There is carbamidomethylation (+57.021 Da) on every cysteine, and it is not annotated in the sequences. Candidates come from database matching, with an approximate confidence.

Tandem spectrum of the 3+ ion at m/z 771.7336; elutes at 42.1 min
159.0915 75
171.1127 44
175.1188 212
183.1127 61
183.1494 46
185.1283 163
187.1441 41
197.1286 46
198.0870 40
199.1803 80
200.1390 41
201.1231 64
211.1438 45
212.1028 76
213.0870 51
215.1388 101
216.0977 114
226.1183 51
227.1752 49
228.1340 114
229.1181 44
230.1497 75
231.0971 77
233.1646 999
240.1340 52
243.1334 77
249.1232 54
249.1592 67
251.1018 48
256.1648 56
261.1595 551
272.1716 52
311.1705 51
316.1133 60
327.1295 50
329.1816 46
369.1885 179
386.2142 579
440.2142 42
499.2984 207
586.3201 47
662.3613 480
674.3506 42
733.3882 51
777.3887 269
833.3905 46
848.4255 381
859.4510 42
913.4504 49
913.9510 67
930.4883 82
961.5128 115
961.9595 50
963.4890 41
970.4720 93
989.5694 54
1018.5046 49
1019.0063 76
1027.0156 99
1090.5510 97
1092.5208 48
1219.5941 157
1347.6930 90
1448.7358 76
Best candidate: FLLNTEFTKEEIADYLPNR (prob. 99%)
Modifications: none | Formula: C106H161N25O33 | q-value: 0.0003 | Observed mass: 2312.179 Da | Stretches of unproven order: F1-L2, T5-F7, P17-N18
Ions assigned: 175.1188 y1, 183.1494 LP-CO internal, 185.1283 IA internal, 198.0870 NT-H2O internal, 199.1803 LL-CO internal, 200.1390 LN-CO internal, 211.1438 LP internal, 212.1028 PN internal, 213.0870 TE-H2O internal, 215.1388 EI-CO internal, 216.0977 NT internal, 227.1752 LL internal, 228.1340 LN internal, 230.1497 TK internal, 231.0971 TE internal, 233.1646 a2, 243.1334 EI internal, 249.1232 FT internal, 261.1595 b2, 311.1705 LNT-H2O internal, 329.1816 LNT internal, 369.1885 y3-NH3, 386.2142 y3, 499.2984 y4, 662.3613 y5, 674.3506 y11++, 733.3882 b12++, 777.3887 y6, 848.4255 y7, 913.4504 y15++, 913.9510 y15++ M+1, 961.5128 y8, 961.9595 y16-NH3++, 970.4720 y16++, 1018.5046 y17-NH3++, 1019.0063 y17-NH3++ M+1, 1027.0156 y17++, 1090.5510 y9, 1219.5941 y10, 1347.6930 y11, 1448.7358 y12

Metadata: The enzyme used for digestion was trypsin. MS2 spectra: HCD, acquired on Q Exactive.